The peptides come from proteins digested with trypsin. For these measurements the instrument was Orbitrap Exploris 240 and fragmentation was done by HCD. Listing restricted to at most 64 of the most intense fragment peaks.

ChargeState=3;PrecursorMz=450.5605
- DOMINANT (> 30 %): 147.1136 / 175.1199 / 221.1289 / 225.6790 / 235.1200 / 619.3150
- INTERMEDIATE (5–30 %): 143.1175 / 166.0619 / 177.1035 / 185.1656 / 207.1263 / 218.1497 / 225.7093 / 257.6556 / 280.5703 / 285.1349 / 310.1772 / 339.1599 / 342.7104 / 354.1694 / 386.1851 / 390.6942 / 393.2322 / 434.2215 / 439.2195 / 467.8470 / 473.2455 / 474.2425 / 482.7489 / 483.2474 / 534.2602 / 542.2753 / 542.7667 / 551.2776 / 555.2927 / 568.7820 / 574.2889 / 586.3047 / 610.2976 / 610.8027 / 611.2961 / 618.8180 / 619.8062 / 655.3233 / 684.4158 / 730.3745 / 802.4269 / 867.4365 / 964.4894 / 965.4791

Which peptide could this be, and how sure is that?
TFHPHGVTYYK
Certainty: 99%

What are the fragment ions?
ion	m/z
a2	221.13
y1	147.11
int HP	235.12
y8	964.49
y9-H2O++	542.28
y2	310.18
y8++ isotope	483.25
y9++	551.28
y6	730.37
y7++	434.22
int FH	285.13
y8++	482.75
y7	867.44
y4	574.29
b6++	339.16
y9-NH3++	542.77
b3	386.19
b8++	439.22
y8-NH3++	474.24
y3	473.25
int PHGVTY	655.32
int HP-CO	207.13

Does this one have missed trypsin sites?
There are none.